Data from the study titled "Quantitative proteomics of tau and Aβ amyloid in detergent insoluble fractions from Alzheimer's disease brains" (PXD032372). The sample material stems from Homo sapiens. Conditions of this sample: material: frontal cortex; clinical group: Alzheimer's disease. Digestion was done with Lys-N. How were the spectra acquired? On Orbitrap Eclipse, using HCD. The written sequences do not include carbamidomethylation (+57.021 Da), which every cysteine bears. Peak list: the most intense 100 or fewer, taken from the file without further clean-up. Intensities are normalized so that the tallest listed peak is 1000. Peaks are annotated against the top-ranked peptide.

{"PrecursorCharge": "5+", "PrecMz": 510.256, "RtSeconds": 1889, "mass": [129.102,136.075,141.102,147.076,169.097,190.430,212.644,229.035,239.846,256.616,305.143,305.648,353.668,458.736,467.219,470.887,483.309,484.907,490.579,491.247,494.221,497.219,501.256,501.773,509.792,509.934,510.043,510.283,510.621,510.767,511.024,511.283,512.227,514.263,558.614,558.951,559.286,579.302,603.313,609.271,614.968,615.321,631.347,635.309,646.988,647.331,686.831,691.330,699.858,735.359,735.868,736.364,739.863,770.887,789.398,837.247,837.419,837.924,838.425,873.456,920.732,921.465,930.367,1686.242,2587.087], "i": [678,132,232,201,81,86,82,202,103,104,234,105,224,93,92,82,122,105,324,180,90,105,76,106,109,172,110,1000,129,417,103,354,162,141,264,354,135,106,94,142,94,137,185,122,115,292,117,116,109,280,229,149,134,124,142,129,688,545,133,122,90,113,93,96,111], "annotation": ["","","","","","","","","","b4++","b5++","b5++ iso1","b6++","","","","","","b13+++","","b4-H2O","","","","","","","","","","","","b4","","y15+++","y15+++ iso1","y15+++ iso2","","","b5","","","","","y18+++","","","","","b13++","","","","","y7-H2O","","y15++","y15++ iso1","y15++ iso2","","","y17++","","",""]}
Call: KHMDPPPAPVQDRSPSPRHPDVS, probability 0.60